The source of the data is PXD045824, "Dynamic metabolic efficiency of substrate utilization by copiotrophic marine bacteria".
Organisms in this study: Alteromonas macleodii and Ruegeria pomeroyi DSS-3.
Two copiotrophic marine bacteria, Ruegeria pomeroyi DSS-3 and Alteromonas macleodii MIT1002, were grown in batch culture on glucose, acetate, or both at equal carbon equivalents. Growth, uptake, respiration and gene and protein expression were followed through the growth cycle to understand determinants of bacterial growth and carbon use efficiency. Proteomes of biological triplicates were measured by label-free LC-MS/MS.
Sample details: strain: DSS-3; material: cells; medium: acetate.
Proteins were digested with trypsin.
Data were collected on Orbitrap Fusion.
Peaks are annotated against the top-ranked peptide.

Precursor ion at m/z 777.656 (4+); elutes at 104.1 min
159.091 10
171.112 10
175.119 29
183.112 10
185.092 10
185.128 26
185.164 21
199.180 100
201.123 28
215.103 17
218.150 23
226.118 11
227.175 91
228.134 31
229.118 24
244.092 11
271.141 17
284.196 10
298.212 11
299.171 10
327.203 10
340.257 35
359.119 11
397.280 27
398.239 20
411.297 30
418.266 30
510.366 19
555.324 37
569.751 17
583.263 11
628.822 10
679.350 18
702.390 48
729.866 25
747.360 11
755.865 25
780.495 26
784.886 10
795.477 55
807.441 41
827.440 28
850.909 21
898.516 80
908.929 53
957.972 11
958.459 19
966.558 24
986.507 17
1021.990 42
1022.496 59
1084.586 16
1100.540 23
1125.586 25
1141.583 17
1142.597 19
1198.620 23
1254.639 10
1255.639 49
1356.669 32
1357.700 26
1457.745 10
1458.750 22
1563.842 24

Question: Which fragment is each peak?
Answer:
218.150	y2 +AK
418.266	y4 +TV
555.324	y5 +H
702.390	y6 +F
898.516	y8 +PV
1084.586	y10 +GE
1141.583	y11 +G
1198.620	y12 +G
1255.639	y13 +G
1356.669	y14 +T
1457.745	y15 +T
850.909	y17(2+) +DQ
957.972	y19(2+) +VD
1021.990	y21(2+) +GA
227.175	b2 +II
340.257	b3 +L
411.297	b4 +A
510.366	b5 +V
780.495	b8 +GNV
966.558	b10 +EG
201.123	y2-17
784.886	y16-17(2+)
199.180	a2
171.112	AV internal
185.128	LA internal
215.103	VD internal
228.134	AVG internal
229.118	VE internal
244.092	DQ internal
271.141	VGN internal
284.196	LAV internal
298.212	ILA internal
327.203	VGAV internal
359.119	DDQ internal
397.280	ILAV internal
1022.496	y21(2+) M+1

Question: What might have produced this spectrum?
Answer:
* IILAVGNVEGVGAVDDQTTGGGGEPVFHTVAK | secure, 99%

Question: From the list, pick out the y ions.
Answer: y2, y4, y5, y6, y8, y10, y11, y12, y13, y14, y15, y17, y19 and y21.